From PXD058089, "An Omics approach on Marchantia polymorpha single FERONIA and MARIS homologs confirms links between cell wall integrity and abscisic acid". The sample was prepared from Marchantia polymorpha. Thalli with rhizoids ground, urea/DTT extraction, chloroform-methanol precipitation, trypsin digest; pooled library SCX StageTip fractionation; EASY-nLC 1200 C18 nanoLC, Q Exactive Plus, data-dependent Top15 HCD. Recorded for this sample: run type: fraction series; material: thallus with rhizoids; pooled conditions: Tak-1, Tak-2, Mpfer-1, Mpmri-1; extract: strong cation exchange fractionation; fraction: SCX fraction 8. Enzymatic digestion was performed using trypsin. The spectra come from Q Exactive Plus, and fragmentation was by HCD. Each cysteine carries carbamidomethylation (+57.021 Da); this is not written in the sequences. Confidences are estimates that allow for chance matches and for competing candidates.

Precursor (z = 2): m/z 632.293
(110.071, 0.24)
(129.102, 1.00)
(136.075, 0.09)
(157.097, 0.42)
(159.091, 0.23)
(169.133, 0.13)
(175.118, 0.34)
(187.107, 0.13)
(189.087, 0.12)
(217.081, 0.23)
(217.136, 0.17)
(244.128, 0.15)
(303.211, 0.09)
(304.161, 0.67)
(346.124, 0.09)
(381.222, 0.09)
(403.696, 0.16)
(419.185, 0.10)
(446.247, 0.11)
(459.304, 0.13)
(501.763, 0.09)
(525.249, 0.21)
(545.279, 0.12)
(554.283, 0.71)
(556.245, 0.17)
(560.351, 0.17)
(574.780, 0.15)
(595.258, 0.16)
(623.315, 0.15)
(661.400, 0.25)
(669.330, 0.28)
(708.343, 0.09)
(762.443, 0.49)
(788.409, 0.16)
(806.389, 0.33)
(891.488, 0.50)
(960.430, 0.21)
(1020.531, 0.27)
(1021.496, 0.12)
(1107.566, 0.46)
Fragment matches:
  304.161 y2
  175.118 y1
  806.389 y6
  669.330 y5
  110.071 H immonium
  159.091 W immonium
  525.249 y8++
  960.430 b8
  556.245 y4
  403.696 y6++
  595.258 b5
  574.780 y9++
  244.128 a3
  187.107 a2
  419.185 y3
  708.343 b6
Proposed peptide: DVGWHIHDER
Chance of being right: 90%
Modifications: none; Formula: C55H78N18O17; Matched intensity: 37%; Bonds covered: 8 of 9; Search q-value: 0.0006; Measured neutral mass: 1262.571 Da